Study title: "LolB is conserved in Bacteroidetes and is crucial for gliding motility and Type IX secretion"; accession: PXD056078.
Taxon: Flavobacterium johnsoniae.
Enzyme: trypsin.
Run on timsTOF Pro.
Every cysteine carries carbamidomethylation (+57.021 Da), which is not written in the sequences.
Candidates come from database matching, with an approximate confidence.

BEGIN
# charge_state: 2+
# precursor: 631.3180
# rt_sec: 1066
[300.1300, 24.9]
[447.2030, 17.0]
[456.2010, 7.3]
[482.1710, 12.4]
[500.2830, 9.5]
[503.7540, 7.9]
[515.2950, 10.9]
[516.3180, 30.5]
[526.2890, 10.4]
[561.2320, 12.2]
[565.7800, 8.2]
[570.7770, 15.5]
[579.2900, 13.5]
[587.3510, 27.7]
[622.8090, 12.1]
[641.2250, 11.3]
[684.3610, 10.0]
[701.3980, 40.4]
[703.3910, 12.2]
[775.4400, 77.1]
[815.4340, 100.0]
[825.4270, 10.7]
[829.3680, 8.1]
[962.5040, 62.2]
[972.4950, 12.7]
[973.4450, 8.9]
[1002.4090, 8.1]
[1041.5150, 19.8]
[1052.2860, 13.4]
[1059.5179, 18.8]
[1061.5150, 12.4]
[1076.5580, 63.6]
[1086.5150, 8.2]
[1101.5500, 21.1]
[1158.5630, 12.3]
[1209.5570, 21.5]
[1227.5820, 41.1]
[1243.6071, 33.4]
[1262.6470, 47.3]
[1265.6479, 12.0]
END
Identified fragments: 516.3180 = y4 | 587.3510 = y5 +A | 701.3980 = y6 +N | 815.4340 = y7 +N | 962.5040 = y8 +F | 1076.5580 = y9 +N | 300.1300 = b3 +NAN | 447.2030 = b4 +F | 561.2320 = b5 +N | 684.3610 = y6-NH3 | 1059.5179 = y9-NH3 | 565.7800 = y10-NH3++ | 622.8090 = precursor-NH3++
Best candidate: NANFNNAQQLK, very strong, 99%
Modifications: none
Elemental formula: C53H84N18O18
Theoretical neutral mass: 1260.6211 Da
Precursor error: +0.3 ppm
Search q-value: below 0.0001
Species: Flavobacterium johnsoniae
Measured neutral mass: 1260.621 Da
Order not shown by the fragments: N1-A2, Q8-K11